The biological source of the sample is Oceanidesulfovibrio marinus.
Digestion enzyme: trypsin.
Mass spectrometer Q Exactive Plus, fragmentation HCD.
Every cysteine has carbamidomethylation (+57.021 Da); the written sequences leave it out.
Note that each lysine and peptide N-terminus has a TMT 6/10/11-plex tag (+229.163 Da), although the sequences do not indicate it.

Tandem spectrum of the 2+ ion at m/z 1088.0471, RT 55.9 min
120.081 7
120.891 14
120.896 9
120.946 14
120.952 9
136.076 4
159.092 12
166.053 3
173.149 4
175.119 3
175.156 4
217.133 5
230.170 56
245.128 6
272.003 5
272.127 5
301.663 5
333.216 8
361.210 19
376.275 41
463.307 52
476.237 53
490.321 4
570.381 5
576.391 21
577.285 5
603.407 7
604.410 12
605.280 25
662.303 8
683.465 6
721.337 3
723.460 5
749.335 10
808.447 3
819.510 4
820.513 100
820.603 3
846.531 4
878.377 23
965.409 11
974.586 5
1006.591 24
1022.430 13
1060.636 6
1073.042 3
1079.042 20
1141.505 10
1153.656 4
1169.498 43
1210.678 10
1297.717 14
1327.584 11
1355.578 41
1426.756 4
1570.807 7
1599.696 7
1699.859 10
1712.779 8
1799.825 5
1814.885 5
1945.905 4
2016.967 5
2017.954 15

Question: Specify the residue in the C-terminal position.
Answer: K (lysine).

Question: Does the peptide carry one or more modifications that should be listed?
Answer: No reportable modification.

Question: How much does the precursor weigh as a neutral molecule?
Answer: By the relation M = (m/z − 1.00728) × 2, M is 2174.080 Da.

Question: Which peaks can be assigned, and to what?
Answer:
- imm F, 120.081
- imm W, 159.092
- PF-28 internal, 217.133
- tag ion, 230.170
- PF internal, 245.128
- a1, 333.216
- b1, 361.210
- y1, 376.275
- y2, 463.307
- b2, 476.237
- y3, 576.391
- a3, 577.285
- b3, 605.280
- b4, 662.303
- a5, 721.337
- y4, 723.460
- b5, 749.335
- y5, 820.513
- b6, 878.377
- b7, 965.409
- y6, 1006.591
- b8, 1022.430
- prec-18^2, 1079.042
- a9, 1141.505
- y7, 1153.656
- b9, 1169.498
- y8, 1210.678
- y9, 1297.717
- a10, 1327.584
- b10, 1355.578
- y10, 1426.756
- y12, 1570.807
- b12, 1599.696
- y13, 1699.859
- b13, 1712.779
- b14, 1799.825
- y14, 1814.885

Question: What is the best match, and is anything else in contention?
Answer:
* MDEGSESGFWPFLSK | 0.99

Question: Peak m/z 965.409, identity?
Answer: Ion b7 is the peak at m/z 965.409: the first 7 residues (MDEGSES), charge 1+.

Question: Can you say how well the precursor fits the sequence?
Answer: The theoretical value, m/z 1088.0453, yields a relative error of +1.7 ppm.